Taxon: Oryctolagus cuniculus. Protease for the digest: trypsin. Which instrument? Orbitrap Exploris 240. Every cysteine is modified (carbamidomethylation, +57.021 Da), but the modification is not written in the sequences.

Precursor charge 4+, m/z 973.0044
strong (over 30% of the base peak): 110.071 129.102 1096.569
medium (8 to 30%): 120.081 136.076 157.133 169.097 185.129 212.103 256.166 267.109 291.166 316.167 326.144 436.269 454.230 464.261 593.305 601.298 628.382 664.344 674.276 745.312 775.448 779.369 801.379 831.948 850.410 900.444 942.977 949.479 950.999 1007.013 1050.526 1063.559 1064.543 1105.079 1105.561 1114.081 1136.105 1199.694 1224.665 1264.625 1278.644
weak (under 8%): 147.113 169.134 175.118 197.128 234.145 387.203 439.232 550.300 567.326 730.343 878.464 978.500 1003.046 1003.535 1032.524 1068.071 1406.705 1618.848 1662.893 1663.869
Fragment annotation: 110.07 imm. H, 120.08 imm. F, 129.10 y1-H2O+, 136.08 imm. Y, 147.11 y1+, 157.13 a2+, 169.13 int PV-CO, 185.13 b2+, 197.13 int PV, 212.10 int PN, 234.15 y2+, 256.17 b3+, 267.11 int HE, 291.17 y3+, 326.14 int PNN, 436.27 a5+, 439.23 int PNNL, 454.23 y4+, 464.26 b5+, 567.33 int PNNLK, 593.31 b6+, 601.30 y5+, 664.34 b7+, 730.34 y6+, 779.37 b8+, 801.38 y7+, 831.95 y15++, 850.41 b9+, 878.46 b18++, 900.44 y8+, 942.98 b19++, 949.48 b10+, 978.50 b20++, 1003.05 y19++, 1007.01 b21++, 1032.52 b11-H2O+, 1050.53 b11+, 1063.56 b22++, 1096.57 y10+, 1105.08 b23-H2O++, 1114.08 b23++, 1136.11 y21++, 1224.67 y11+, 1278.64 b13+, 1406.71 b15+, 1618.85 b17+, 1662.89 y15+
Candidate sequences: {"AIAAHEADAVTLDAGLVHEAGLTPNNLKPVVAEFYGSK": "firm, 99%"}
Formula: C174H274N46O55; Mass error: -4.4 ppm; Backbone bonds with an ion: 28 of 37; Measured neutral mass: 3887.988 Da